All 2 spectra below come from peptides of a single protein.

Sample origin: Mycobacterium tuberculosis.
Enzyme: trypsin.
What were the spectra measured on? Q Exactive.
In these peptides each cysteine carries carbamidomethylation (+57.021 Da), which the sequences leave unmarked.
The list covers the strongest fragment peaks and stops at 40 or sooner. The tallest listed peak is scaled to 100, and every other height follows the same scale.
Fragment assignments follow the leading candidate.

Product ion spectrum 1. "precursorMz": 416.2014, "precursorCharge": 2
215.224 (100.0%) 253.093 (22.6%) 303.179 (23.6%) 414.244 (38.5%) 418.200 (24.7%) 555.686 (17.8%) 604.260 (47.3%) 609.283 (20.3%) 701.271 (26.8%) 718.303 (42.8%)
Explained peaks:
  303.18 y3 +AGR
  418.20 y4 +D
  604.26 y6 +GE
  718.30 y7 +N
  701.27 y7-NH3
First choice: INGEDAGR (99%)

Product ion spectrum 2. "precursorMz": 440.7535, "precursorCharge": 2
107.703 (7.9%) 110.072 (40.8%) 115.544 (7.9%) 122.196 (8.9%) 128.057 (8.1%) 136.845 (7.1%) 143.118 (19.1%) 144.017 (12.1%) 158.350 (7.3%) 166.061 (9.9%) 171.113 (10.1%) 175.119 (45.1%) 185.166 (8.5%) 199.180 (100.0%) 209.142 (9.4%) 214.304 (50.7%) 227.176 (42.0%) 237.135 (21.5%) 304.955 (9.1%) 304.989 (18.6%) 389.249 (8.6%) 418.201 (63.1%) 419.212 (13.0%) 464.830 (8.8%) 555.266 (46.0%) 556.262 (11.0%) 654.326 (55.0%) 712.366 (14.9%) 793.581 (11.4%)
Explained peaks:
  175.12 y1 +R
  418.20 y4 +GAD
  555.27 y5 +H
  654.33 y6 +V
  227.18 b2 +LI
  199.18 a2
  237.14 int(VH)
  110.07 imm. H
First choice: LIVHGADR (99%)

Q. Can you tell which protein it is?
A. Biotin-dependent acyl-coenzyme A carboxylase alpha3 subunit (accA3, P96890).

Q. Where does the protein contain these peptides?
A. INGEDAGR (348-355), LIVHGADR (398-405).

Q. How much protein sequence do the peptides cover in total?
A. covered=16; length=600 residues; coverage=3%